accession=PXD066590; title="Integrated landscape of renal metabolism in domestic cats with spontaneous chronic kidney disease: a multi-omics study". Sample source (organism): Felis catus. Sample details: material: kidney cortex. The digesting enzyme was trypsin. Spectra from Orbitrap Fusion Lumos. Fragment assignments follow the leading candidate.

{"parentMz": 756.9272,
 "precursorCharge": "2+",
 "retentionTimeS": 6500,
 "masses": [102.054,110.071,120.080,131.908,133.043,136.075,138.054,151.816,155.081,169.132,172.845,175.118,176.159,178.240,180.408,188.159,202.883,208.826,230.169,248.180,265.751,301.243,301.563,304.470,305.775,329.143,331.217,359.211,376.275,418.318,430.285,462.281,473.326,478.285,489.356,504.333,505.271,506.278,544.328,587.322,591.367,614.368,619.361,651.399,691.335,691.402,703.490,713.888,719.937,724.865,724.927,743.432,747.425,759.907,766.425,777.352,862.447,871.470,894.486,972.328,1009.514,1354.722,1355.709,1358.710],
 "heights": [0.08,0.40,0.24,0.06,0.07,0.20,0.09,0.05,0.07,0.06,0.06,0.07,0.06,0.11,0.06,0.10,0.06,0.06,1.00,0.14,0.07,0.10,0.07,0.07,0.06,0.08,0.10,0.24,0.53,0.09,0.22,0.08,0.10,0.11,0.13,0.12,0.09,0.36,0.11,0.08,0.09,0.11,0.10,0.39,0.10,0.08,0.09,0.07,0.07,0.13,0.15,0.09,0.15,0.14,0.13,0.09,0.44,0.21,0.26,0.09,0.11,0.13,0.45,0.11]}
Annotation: y1 +K(+229.16) = 376.275 | y2 +Q = 504.333 | y3 +F = 651.399 | y4 +D = 766.425 | y5 +Q = 894.486 | b1 +(+229.16)-E = 359.211 | b2 +F = 506.278 | b3 +I = 619.361 | b4 +Q = 747.425 | b5 +D = 862.447 | b6 +F = 1009.514 | a1 = 331.217 | a2 = 478.285 | a3 = 591.367 | imm(E) = 102.054 | imm(F) = 120.080 | cleaved tag = 230.169
Ranked matches:
* (+229.16)-EFIQDFQK(+229.16): 99%
Modified residues: a TMT 6/10/11-plex tag on the N-terminus and a TMT 6/10/11-plex tag on K8 | Formula: C65[13C]8H111N13[15N]2O19 | Cleavages seen: 7 of 7 | Protein's organism: Felis catus